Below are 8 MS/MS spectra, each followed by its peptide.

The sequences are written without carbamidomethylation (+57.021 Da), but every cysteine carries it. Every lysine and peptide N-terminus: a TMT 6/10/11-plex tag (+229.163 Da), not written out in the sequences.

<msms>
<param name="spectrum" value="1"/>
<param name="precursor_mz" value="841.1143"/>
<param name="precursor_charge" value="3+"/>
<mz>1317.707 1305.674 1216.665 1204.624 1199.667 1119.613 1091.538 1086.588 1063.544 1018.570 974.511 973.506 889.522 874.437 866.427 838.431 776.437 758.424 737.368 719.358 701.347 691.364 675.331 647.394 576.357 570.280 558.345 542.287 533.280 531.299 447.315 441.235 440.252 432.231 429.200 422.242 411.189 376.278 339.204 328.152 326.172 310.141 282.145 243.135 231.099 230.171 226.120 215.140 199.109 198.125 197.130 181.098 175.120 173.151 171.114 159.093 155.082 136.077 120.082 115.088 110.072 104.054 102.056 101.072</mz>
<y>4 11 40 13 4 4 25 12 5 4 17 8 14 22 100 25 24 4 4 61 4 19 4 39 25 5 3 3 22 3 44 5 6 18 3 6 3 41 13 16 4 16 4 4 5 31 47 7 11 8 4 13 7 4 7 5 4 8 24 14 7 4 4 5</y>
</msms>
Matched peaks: {"376.278": "y1 +K", "447.315": "y2 +A", "576.357": "y3 +E", "647.394": "y4 +A", "776.437": "y5 +E", "889.522": "y6 +L", "1018.570": "y7 +E", "1119.613": "y8 +T", "1216.665": "y9 +P", "1317.707": "y10 +T", "432.231": "b2 +SD", "533.280": "b3 +T", "719.358": "b4 +W", "866.427": "b5 +F", "1091.538": "b7 +PQ", "1204.624": "b8 +L", "1305.674": "b9 +T", "558.345": "y3-H2O", "758.424": "y5-H2O", "701.347": "b4-H2O", "691.364": "a4", "838.431": "a5", "1063.544": "a7", "171.114": "int(TP-CO)", "181.098": "int(TP-H2O)", "197.130": "int(LT-H2O)", "198.125": "int(PQ-CO)", "199.109": "int(TP)", "215.140": "int(LT)", "226.120": "int(PQ)", "231.099": "int(TE)", "243.135": "int(EL)", "310.141": "int(PTE-H2O)", "328.152": "int(PTE)", "339.204": "int(PQL)", "429.200": "int(TPTE)", "440.252": "int(PQLT)", "441.235": "int(PTEL)", "570.280": "int(PTELE)", "101.072": "Q immonium", "102.056": "E immonium", "120.082": "F immonium", "159.093": "W immonium", "230.171": "cleaved tag"}
Peptide: SDTWFPQLTPTELEAEAK (firm, 99%)
Elemental formula: C109[13C]8H179N23[15N]2O36; Intensity explained: 85%

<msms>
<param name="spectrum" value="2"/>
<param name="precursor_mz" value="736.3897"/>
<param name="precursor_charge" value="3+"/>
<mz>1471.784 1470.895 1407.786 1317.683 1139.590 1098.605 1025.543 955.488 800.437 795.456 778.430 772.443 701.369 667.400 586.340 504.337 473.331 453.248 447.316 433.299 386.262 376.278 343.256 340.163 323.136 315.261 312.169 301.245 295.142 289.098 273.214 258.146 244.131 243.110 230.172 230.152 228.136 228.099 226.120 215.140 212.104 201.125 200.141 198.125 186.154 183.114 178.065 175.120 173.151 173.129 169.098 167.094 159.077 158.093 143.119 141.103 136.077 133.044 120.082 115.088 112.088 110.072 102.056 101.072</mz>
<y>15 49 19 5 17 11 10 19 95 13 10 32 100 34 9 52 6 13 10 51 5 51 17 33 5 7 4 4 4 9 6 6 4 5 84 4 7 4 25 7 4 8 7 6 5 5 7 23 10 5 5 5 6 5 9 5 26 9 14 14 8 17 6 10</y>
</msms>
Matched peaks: {"376.278": "y1 +K", "433.299": "y2 +G", "504.337": "y3 +A", "667.400": "y4 +Y", "795.456": "y5 +Q", "955.488": "y6 +C", "343.256": "b1 +L", "586.340": "b3 +QD", "701.369": "b4 +D", "800.437": "b5 +V", "1025.543": "b7 +PQ", "1139.590": "b8 +N", "778.430": "y5-NH3", "315.261": "a1", "772.443": "a5", "198.125": "int(PQ-CO)", "200.141": "int(NL-CO)", "226.120": "int(PQ)", "228.136": "int(NL)", "243.110": "int(QN)", "289.098": "int(CQ)", "340.163": "int(PQN)", "453.248": "int(PQNL)", "101.072": "Q immonium", "133.044": "C(cam) immonium", "136.077": "Y immonium", "230.172": "cleaved tag"}
Peptide: LQDDVPQNLCQYAGK (firm, 99%)
Elemental formula: C90[13C]8H157N23[15N]2O30S; Intensity explained: 69%; Protein match: Glutathione peroxidase (H16_A0065, Q0KFK4); Protein's organism: Cupriavidus necator

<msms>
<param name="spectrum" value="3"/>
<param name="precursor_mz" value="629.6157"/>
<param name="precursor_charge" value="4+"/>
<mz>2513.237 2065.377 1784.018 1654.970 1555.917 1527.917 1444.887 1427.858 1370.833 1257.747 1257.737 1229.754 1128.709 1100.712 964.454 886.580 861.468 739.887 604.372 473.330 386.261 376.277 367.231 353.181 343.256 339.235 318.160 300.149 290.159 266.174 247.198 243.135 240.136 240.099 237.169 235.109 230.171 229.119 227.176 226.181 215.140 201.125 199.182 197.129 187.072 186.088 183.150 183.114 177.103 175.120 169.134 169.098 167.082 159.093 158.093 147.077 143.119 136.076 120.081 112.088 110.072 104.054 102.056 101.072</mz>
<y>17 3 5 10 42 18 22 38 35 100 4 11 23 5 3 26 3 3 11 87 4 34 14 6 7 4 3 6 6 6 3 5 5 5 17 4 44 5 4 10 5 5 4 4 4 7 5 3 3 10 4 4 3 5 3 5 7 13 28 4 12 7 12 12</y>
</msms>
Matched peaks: {"376.277": "y1 +K", "473.330": "y2 +P", "237.169": "y2^2+", "604.372": "y3 +M", "861.468": "y5 +EQ", "343.256": "b1 +L", "886.580": "b4 +KAD", "1128.709": "b6 +LE", "1257.747": "b7 +E", "1370.833": "b8 +I", "1427.858": "b9 +G", "1555.917": "b10 +Q", "1654.970": "b11 +V", "1784.018": "b12 +E", "1100.712": "a6", "1229.754": "a7", "1527.917": "a10", "158.093": "int(GQ-CO)", "186.088": "int(GQ)", "187.072": "int(AD)", "201.125": "int(DL-CO)", "215.140": "int(LE-CO)", "229.119": "int(DL)", "243.135": "int(LE)", "101.072": "Q immonium", "102.056": "E immonium", "104.054": "M immonium", "230.171": "cleaved tag"}
Peptide: LKADLEEIGQVEQMPK (firm, 99%)
Elemental formula: C103[13C]12H194N23[15N]3O33S; Intensity explained: 70%; Protein match: Translation initiation factor IF-3 (infC, A0AAE5ZCV1); Protein's organism: Cupriavidus necator

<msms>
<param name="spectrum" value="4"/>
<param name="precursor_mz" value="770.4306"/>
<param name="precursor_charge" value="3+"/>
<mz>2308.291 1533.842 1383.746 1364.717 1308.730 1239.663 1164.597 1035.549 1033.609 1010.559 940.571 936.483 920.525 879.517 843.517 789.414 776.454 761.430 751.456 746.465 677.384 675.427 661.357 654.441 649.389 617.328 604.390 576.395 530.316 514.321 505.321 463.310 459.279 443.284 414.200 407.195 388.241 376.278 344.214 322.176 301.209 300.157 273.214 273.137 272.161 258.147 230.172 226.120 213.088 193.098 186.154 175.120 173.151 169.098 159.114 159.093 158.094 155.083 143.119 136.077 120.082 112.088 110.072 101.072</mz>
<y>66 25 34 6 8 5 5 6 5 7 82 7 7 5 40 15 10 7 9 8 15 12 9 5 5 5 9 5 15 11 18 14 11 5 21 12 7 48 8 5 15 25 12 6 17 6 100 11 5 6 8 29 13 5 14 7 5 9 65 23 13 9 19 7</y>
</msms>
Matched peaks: {"175.120": "y1 +R", "1308.730": "y9", "1533.842": "y12 +PGA", "344.214": "b1 +N", "443.284": "b2 +V", "514.321": "b3 +A", "677.384": "b4 +Y", "776.454": "b5 +V", "158.094": "y1-NH3", "649.389": "a4", "112.088": "R-NH3 immonium", "120.082": "F immonium", "136.077": "Y immonium", "230.172": "cleaved tag"}
Peptide: NVAYVPGAPFYASNPKR (good, 90%)
Elemental formula: C102[13C]8H167N25[15N]2O27; Intensity explained: 26%; Protein match: PLP-dependent aminotransferase family protein (H16_A2662, Q0K8C9); Protein's organism: Cupriavidus necator

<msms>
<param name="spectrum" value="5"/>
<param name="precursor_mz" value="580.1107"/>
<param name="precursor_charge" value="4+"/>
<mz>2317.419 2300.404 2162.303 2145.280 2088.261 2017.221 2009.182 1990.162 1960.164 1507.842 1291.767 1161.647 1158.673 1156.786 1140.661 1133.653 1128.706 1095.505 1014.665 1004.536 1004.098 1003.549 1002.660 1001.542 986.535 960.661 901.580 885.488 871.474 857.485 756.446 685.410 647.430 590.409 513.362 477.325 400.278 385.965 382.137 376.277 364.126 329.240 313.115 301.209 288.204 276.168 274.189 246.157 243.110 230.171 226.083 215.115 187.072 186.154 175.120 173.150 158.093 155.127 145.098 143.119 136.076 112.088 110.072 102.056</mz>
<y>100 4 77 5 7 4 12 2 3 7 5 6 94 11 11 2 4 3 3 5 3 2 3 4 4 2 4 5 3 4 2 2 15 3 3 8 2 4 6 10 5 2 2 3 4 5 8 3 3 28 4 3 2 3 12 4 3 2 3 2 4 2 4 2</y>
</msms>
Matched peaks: {"376.277": "y1 +K", "960.661": "y4 +NIK", "1156.786": "y6 +PV", "2017.221": "y12", "301.209": "b1 +A", "1161.647": "b7", "1133.653": "a7", "2317.419": "p", "230.171": "cleaved tag"}
Peptide: ACAQSGKPVNIKK (good, 90%)
Elemental formula: C91[13C]16H185N23[15N]4O26S; Intensity explained: 29%; Protein match: 2-dehydro-3-deoxyphosphooctonate aldolase (kdsA, Q0KCE4); Protein's organism: Cupriavidus necator

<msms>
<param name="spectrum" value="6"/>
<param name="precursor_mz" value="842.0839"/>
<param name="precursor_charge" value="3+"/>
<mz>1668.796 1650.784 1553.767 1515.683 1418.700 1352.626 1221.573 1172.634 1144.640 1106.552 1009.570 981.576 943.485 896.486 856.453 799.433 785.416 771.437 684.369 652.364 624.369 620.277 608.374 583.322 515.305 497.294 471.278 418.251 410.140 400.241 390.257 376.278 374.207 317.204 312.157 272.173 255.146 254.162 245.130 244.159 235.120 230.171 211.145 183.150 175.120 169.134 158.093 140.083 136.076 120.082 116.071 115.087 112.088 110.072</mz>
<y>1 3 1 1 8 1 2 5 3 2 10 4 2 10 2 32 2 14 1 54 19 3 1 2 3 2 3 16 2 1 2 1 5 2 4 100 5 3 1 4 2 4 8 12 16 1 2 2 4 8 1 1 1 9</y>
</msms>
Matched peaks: {"175.120": "y1 +R", "272.173": "y2 +P", "583.322": "y5 +PVD", "684.369": "y6 +T", "785.416": "y7 +T", "856.453": "y8 +A", "943.485": "y9 +S", "1106.552": "y10 +Y", "1221.573": "y11 +D", "1352.626": "y12 +M", "1515.683": "y13 +Y", "317.204": "b1 +S", "418.251": "b2 +T", "515.305": "b3 +P", "652.364": "b4 +H", "799.433": "b5 +F", "896.486": "b6 +P", "1009.570": "b7 +I", "1172.634": "b8 +Y", "1418.700": "b10 +MD", "1668.796": "b12 +YS", "158.093": "y1-NH3", "254.162": "y2-H2O", "255.146": "y2-NH3", "400.241": "b2-H2O", "497.294": "b3-H2O", "1650.784": "b12-H2O", "390.257": "a2", "624.369": "a4", "771.437": "a5", "981.576": "a7", "1144.640": "a8", "183.150": "int(PI-CO)", "211.145": "int(PI)", "235.120": "int(PH)", "245.130": "int(FP)", "312.157": "int(PVD)", "374.207": "int(PIY)", "410.140": "int(YMD)", "620.277": "int(PIYMD)", "110.072": "H immonium", "112.088": "R-NH3 immonium", "120.082": "F immonium", "136.076": "Y immonium", "230.171": "cleaved tag"}
Peptide: STPHFPIYMDYSATTPVDPR (firm, 99%)
Elemental formula: C112[13C]4H171N26[15N]O34S; Intensity explained: 96%; Protein match: Cysteine desulfurase IscS (iscS, Q0KCH2); Protein's organism: Cupriavidus necator

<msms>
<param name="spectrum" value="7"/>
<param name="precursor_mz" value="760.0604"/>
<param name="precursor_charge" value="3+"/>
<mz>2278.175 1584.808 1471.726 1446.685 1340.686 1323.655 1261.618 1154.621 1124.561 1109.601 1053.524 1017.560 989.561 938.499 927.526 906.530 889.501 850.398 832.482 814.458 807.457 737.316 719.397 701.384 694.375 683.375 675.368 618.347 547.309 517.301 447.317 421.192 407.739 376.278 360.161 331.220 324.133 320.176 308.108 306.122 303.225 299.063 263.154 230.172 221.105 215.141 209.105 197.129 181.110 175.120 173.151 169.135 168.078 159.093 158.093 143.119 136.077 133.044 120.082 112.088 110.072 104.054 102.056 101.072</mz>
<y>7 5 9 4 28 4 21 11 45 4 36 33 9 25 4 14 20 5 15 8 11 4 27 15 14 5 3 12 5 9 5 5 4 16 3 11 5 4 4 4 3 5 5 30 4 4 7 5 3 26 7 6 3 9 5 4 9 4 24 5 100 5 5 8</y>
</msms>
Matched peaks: {"175.120": "y1 +R", "547.309": "y4 +CLV", "694.375": "y5 +F", "807.457": "y6 +I", "938.499": "y7 +M", "1053.524": "y8 +D", "1124.561": "y9 +A", "1261.618": "y10 +H", "331.220": "b1 +T", "517.301": "b2 +W", "618.347": "b3 +T", "719.397": "b4 +T", "832.482": "b5 +L", "889.501": "b6 +G", "1017.560": "b7 +Q", "1154.621": "b8 +H", "1340.686": "b10 +AD", "1471.726": "b11 +M", "1584.808": "b12 +I", "158.093": "y1-NH3", "701.384": "b4-H2O", "1323.655": "b10-NH3", "303.225": "a1", "989.561": "a7", "2278.175": "p", "181.110": "int(HA-CO)", "197.129": "int(TL-H2O)", "209.105": "int(HA)", "215.141": "int(TL)", "308.108": "int(FC)", "324.133": "int(HAD)", "360.161": "int(DMI)", "421.192": "int(IFC)", "101.072": "Q immonium", "104.054": "M immonium", "110.072": "H immonium", "112.088": "R-NH3 immonium", "120.082": "F immonium", "133.044": "C(cam) immonium", "159.093": "W immonium", "230.172": "cleaved tag"}
Peptide: TWTTLGQHADMIFCLVR (firm, 99%)
Elemental formula: C99[13C]4H161N26[15N]O27S2; Intensity explained: 83%; Protein match: Acyl-CoA dehydrogenase (H16_A1067, Q0KCR3); Protein's organism: Cupriavidus necator

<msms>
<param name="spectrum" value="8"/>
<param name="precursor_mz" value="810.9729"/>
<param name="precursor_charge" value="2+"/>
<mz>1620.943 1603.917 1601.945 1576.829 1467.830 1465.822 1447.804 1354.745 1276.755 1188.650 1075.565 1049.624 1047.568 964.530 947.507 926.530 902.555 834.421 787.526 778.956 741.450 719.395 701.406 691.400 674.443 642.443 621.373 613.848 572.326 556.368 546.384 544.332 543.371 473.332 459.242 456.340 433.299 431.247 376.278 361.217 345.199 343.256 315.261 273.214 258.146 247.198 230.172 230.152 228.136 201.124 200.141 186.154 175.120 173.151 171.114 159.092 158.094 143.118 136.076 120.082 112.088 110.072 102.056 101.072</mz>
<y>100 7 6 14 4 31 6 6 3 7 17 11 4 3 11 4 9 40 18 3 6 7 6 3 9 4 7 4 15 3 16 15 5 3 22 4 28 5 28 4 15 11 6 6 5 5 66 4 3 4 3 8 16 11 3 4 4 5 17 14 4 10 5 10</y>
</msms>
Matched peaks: {"376.278": "y1 +K", "433.299": "y2 +G", "546.384": "y3 +I", "674.443": "y4 +Q", "787.526": "y5 +L", "902.555": "y6 +D", "1049.624": "y7 +F", "1276.755": "y9 +NI", "345.199": "b1 +D", "459.242": "b2 +N", "572.326": "b3 +I", "719.395": "b4 +F", "834.421": "b5 +D", "947.507": "b6 +L", "1075.565": "b7 +Q", "1188.650": "b8 +I", "431.247": "a2", "544.332": "a3", "691.400": "a4", "1047.568": "a7", "1620.943": "p", "101.072": "Q immonium", "120.082": "F immonium", "230.172": "cleaved tag"}
Peptide: DNIFDLQIGK (firm, 99%)
Elemental formula: C68[13C]8H123N15[15N]2O21; Intensity explained: 64%; Protein match: Aminotransferase (asdA, Q0K7D7); Protein's organism: Cupriavidus necator

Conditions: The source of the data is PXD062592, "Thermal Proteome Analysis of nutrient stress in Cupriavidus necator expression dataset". This one is from Cupriavidus necator H16. Proteins were subjected to digestion with trypsin. Acquisition was done on Q Exactive. Where isotope peaks gave a fragment's charge, it was converted to its singly charged m/z.